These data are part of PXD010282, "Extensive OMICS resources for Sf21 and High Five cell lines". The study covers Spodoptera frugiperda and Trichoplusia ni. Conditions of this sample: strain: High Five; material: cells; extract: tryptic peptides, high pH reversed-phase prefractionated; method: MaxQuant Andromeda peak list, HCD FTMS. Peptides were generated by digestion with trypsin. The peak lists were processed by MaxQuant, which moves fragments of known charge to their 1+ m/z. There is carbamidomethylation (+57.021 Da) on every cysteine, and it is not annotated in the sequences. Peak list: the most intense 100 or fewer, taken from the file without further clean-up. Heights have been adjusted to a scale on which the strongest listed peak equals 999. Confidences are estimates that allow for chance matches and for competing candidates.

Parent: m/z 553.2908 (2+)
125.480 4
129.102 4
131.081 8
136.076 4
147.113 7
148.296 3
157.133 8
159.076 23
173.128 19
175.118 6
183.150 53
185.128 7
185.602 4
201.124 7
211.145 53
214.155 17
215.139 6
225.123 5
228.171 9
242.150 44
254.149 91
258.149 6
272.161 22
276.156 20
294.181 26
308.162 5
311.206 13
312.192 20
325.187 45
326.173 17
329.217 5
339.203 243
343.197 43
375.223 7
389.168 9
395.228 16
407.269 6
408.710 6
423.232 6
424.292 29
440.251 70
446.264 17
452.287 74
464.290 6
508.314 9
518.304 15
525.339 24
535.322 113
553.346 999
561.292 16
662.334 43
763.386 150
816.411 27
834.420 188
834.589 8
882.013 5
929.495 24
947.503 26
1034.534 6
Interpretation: ASLATTDAVEK
How sure: 99%
Competing matches: none in contention
Modified residues: none; Calculated monoisotopic mass: 1104.5663 Da; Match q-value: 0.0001; Precursor neutral mass: 1104.567 Da; Stretches of unproven order: none
Peak annotations:
147.113 y(1)
276.156 y(2)
375.223 y(3)
446.264 y(4)
561.292 y(5)
662.334 y(6)
763.386 y(7)
834.420 y(8)
947.503 y(9)
1034.534 y(10)
159.076 b(2)
272.161 b(3)
343.197 b(4)
129.102 y(1)-H2O
258.149 y(2)-H2O
816.411 y(8)-H2O
408.710 y(8)-H2O^2+
929.495 y(9)-H2O
254.149 b(3)-H2O
325.187 b(4)-H2O
131.081 a(2)
157.133 int LA-CO
173.128 int SL-CO
185.128 int LA
201.124 int SL
389.168 int ATTD